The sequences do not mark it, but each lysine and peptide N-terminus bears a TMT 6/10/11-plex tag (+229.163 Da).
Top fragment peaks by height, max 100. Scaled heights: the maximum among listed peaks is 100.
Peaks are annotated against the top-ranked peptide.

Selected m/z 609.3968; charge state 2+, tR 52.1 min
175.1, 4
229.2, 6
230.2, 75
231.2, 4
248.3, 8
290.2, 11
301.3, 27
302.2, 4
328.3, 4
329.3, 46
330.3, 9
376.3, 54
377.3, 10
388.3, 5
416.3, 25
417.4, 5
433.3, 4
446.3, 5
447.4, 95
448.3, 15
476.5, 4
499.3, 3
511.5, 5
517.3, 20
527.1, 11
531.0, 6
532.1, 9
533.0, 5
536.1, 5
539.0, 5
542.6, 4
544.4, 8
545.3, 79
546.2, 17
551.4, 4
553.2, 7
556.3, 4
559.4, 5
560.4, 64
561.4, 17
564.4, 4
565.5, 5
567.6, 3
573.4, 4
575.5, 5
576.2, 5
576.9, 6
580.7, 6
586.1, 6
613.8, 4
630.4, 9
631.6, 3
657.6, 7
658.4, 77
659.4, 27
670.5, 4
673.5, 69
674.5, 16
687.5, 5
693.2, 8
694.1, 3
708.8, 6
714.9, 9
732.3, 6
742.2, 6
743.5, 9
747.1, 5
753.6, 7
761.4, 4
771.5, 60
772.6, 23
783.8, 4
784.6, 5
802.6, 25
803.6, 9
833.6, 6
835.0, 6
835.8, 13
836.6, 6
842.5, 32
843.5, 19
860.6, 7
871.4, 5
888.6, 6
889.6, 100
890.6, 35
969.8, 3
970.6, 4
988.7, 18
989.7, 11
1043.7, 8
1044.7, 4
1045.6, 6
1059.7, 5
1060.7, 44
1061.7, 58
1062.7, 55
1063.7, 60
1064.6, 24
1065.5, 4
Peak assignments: y1 +K = 376.3; y2 +A = 447.4; y3 +I = 560.4; y4 +L = 673.5; y5 +E = 802.6; y6 +S = 889.6; b1 +V = 329.3; b2 +S = 416.3; b3 +E = 545.3; b4 +L = 658.4; b5 +I = 771.5; b6 +A = 842.5; y5-18 = 784.6; a1 = 301.3; a2 = 388.3; a3 = 517.3; a4 = 630.4; y1 M+1 = 377.3; b2 M+1 = 417.4; y2 M+1 = 448.3; b3 M+1 = 546.2; y3 M+1 = 561.4; b4 M+1 = 659.4; y4 M+1 = 674.5; b5 M+1 = 772.6; y5 M+1 = 803.6; b6 M+1 = 843.5; y6 M+1 = 890.6
Top candidate: VSELIAK (confident)
Formula: C50[13C]8H102N10[15N]2O15; Precursor error: -0.5 ppm; Explained intensity: 58%; Backbone bonds with an ion: 6 of 6; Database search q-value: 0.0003; Source protein: Protein mono-ADP-ribosyltransferase PARP4 (PARP4, Q9UKK3); Position in protein: 1194-1200; Precursor neutral mass: 1216.779 Da

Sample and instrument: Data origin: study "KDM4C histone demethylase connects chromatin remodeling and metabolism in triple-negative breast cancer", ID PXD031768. Biological source: Homo sapiens. KDM4C chromatin immunoprecipitation on magnetic beads, on-bead trypsin digestion, C18 cleanup, TMT-10plex labelling, high-pH reversed-phase fractionation, Dionex Ultimate 3000 UHPLC with LTQ Orbitrap Velos. Recorded for this sample: extract: KDM4C chromatin immunoprecipitation (RIME). Protein cleavage by trypsin. Acquired on LTQ Orbitrap Velos with CID. Fragment tolerance: 0.5 m/z.